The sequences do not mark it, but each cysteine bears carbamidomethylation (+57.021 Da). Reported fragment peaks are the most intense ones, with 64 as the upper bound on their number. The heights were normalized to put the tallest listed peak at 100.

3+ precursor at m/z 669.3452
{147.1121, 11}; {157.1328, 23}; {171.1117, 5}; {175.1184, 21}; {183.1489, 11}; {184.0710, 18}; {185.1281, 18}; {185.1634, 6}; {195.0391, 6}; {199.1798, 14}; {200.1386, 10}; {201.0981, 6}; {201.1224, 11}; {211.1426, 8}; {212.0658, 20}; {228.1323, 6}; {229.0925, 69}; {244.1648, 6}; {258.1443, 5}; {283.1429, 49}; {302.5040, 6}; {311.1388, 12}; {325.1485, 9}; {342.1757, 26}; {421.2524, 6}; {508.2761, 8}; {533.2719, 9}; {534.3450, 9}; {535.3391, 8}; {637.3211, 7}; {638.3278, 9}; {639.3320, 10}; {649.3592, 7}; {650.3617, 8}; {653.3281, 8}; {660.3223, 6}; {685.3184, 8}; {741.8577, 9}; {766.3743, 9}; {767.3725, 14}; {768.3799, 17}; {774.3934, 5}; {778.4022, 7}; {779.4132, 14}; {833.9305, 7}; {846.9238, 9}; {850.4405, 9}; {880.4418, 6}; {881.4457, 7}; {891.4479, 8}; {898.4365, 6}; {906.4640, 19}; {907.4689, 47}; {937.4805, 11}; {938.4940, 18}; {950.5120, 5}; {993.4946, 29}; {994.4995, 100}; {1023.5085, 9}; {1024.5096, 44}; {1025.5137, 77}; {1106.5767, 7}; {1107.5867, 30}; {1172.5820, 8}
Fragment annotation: 147.1121 -> y1; 685.3184 -> y11(2+); 741.8577 -> y12(2+); 846.9238 -> y14(2+); 185.1281 -> b2; 779.4132 -> b7-18; 850.4405 -> b8-18; 157.1328 -> a2
Leading candidate: ALEPIICAEIM(+15.99)QLHHSK
Probability: 90%
Not ruled out: none
PTMs: oxidation on M11; Molecular formula: C87H144N24O26S2; Monoisotopic mass: 2005.0125 Da; Mass error: +0.6 ppm; Share of listed intensity explained: 10%; Bond coverage: 5 of 16; Organism: Nasonia vitripennis; Precursor neutral mass: 2005.014 Da; Order taken from the database: A1-L2, P4-I5, C7-S16
Probable second peptide in the scan: NNLSGAEDLFVR, charge 2, m/z 667.84; its peaks: 175.1184 -> y1; 229.0925 -> b2; 342.1757 -> b3; 421.2524 -> y3; 649.3592 -> y5; 778.4022 -> y6; 906.4640 -> y8; 993.4946 -> y9; 1106.5767 -> y10

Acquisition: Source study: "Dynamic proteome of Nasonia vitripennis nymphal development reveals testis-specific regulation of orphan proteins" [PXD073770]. The sample material stems from Nasonia vitripennis. The enzyme used for digestion was trypsin. Measurements were performed with Q Exactive HF as the instrument.